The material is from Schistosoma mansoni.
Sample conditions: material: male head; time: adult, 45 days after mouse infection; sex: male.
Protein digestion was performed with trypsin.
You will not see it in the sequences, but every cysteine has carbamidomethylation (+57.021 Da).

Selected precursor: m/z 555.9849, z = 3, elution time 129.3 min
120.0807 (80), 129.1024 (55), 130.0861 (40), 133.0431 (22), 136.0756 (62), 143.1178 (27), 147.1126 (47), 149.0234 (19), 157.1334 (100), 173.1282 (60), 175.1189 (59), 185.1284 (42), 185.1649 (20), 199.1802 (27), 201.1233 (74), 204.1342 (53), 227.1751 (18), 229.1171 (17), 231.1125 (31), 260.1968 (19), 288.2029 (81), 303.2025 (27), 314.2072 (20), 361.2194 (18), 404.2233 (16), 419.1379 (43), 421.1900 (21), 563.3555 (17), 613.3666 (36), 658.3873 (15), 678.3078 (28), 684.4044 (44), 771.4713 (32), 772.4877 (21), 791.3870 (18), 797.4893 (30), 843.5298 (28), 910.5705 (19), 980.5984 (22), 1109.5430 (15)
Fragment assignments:
mz,ion
129.1024,y1-H2O
130.0861,y1-NH3
147.1126,y1
157.1334,a2
185.1284,b2
260.1968,y2
772.4877,y7
843.5298,y8
Candidates:
#1 LAMEQLHALTGQLIK (high, 90%)
Modifications: none; Molecular formula: C74H128N20O21S; Precursor error: +2.7 ppm; Bonds covered: 5 of 14; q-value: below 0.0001; Protein: Jab1/MPN domain metalloenzyme (M67 family) (A0A3Q0KLT6); Protein positions: 326-340; Organism: Schistosoma mansoni; Measured neutral mass: 1664.933 Da; Order not fixed by the main ion series: L1-A2, M3-H7, L9-L13